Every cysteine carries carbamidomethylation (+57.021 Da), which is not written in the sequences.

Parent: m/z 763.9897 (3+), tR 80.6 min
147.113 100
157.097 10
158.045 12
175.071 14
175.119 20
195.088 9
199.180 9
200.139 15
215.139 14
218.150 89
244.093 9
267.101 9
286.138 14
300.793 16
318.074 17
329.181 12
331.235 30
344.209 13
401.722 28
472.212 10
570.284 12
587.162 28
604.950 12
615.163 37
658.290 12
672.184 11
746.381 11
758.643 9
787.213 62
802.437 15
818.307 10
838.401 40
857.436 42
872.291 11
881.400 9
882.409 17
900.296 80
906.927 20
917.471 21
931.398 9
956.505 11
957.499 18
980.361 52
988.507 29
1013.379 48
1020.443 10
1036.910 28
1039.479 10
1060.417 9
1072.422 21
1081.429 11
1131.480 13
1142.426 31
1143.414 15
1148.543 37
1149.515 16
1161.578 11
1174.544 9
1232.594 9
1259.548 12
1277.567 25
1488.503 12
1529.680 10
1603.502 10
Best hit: [Formyl]-ECCHGDLLECADDRAELAK [90%]
Modifications: formylation on the N-terminus
Formula: C90H144N28O36S3
Error: +0.5 ppm
Share of listed intensity explained: 67%
Backbone bonds with an ion: 16 of 18
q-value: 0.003
Taxon: Rattus norvegicus
Order taken from the database: R14-E16
Peak identities:
ion	m/z
y1	147.11
y2	218.15
b7	900.30
b6	787.21
b16++	980.36
b8	1013.38
y15++	838.40
y10	1148.54
b4	615.16
b9	1142.43
y3	331.24
y9	988.51
y7++	401.72
b17++	1036.91
y11	1277.57
b18++	1072.42
y8	917.47
y16++	906.93
b2	318.07
y7	802.44
y2-H2O	200.14
internal GDL	286.14
y6++	344.21
b12	1488.50
y11-H2O	1259.55
b1	158.05
b5	672.18
internal DRAE	472.21
internal HG	195.09

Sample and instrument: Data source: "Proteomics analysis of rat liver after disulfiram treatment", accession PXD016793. Sample source (organism): Rattus norvegicus. Digest: trypsin. Mass spectrometer: Q Exactive. Fragmentation method: HCD.